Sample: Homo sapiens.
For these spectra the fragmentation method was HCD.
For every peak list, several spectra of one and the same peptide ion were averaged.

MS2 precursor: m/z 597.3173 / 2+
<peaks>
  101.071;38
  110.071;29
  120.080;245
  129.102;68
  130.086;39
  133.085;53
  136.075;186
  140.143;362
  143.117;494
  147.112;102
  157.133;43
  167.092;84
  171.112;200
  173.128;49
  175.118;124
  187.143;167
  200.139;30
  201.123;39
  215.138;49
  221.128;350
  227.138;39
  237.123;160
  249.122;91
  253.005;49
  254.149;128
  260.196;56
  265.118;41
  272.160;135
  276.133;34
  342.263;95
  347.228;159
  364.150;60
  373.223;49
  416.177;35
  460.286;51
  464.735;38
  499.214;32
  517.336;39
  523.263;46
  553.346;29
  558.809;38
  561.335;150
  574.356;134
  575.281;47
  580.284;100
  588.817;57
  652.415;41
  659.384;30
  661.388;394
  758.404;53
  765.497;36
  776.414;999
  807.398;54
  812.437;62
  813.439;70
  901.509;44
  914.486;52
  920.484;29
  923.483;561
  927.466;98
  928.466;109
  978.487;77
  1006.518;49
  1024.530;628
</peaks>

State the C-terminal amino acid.
K, that is, lysine.

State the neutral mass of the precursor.
Subtract 1.00728 from the m/z and multiply the result by 2: 1192.620 Da.

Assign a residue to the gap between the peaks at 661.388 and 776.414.
The two peaks differ by 115.026; this matches aspartate (D), residue mass 115.027.

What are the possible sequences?
NRFDVQSSLK, 0.99

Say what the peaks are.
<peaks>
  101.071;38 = Imm-Q
  110.071;29 = none
  120.080;245 = Imm-F
  129.102;68 = y1-H2O
  130.086;39 = y1-NH3
  133.085;53 = none
  136.075;186 = none
  140.143;362 = none
  143.117;494 = none
  147.112;102 = y1
  157.133;43 = none
  167.092;84 = none
  171.112;200 = none
  173.128;49 = none
  175.118;124 = none
  187.143;167 = none
  200.139;30 = none
  201.123;39 = none
  215.138;49 = none
  221.128;350 = none
  227.138;39 = none
  237.123;160 = none
  249.122;91 = none
  253.005;49 = none
  254.149;128 = none
  260.196;56 = y2
  265.118;41 = none
  272.160;135 = none
  276.133;34 = none
  342.263;95 = none
  347.228;159 = y3
  364.150;60 = none
  373.223;49 = none
  416.177;35 = none
  460.286;51 = none
  464.735;38 = none
  499.214;32 = none
  517.336;39 = none
  523.263;46 = none
  553.346;29 = none
  558.809;38 = none
  561.335;150 = none
  574.356;134 = none
  575.281;47 = none
  580.284;100 = none
  588.817;57 = none
  652.415;41 = none
  659.384;30 = none
  661.388;394 = y6
  758.404;53 = y7-H2O
  765.497;36 = none
  776.414;999 = y7
  807.398;54 = none
  812.437;62 = none
  813.439;70 = none
  901.509;44 = none
  914.486;52 = none
  920.484;29 = none
  923.483;561 = y8
  927.466;98 = none
  928.466;109 = none
  978.487;77 = none
  1006.518;49 = none
  1024.530;628 = none
</peaks>

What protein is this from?
Tripeptidyl-peptidase 2 (TPP2, P29144), residues 771 to 780.

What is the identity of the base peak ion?
m/z 776.414 is identified as y7, representing the last 7 residues (DVQSSLK), charge 1+.